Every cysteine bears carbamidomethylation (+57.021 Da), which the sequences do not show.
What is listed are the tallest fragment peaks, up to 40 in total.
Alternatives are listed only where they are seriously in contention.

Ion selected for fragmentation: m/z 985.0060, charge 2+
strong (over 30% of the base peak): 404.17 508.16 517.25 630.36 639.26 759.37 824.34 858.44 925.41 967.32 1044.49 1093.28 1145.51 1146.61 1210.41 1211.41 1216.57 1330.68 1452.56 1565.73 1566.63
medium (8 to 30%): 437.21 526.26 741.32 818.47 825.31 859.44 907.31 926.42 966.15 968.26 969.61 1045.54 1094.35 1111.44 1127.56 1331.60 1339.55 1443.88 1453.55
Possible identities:
  (pyro)-QQQSALNATWVELLQTR (confidence 99%)
Mass error: -4.6 ppm
Share of listed intensity explained: 84%
Bonds covered: 10 of 16
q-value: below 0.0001
Neutral mass: 1967.997 Da
Stretches of unproven order: Q1-A5, Q15-R17
What each peak is:
m/z 404.17: y3+
m/z 437.21: b4-H2O+
m/z 508.16: b5-H2O+
m/z 517.25: y4+
m/z 526.26: b5+
m/z 630.36: y5+
m/z 639.26: b6+
m/z 741.32: y6-H2O+
m/z 759.37: y6+
m/z 824.34: b8+
m/z 825.31: b8+ 13C
m/z 858.44: y7+
m/z 859.44: y7+ 13C
m/z 907.31: b9-H2O+
m/z 925.41: b9+
m/z 926.42: b9+ 13C
m/z 1044.49: y8+
m/z 1045.54: y8+ 13C
m/z 1111.44: b10+
m/z 1127.56: y9-H2O+
m/z 1145.51: y9+
m/z 1146.61: y9+ 13C
m/z 1210.41: b11+
m/z 1211.41: b11+ 13C
m/z 1216.57: y10+
m/z 1330.68: y11+
m/z 1331.60: y11+ 13C
m/z 1339.55: b12+
m/z 1443.88: y12+
m/z 1452.56: b13+
m/z 1453.55: b13+ 13C
m/z 1565.73: b14+
m/z 1566.63: b14+ 13C

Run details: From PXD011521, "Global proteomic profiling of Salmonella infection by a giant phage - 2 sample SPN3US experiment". The enzyme used for digestion was trypsin. The experiment used LTQ Orbitrap Velos as its mass spectrometer. The fragment scans are low resolution (about ±0.5 m/z).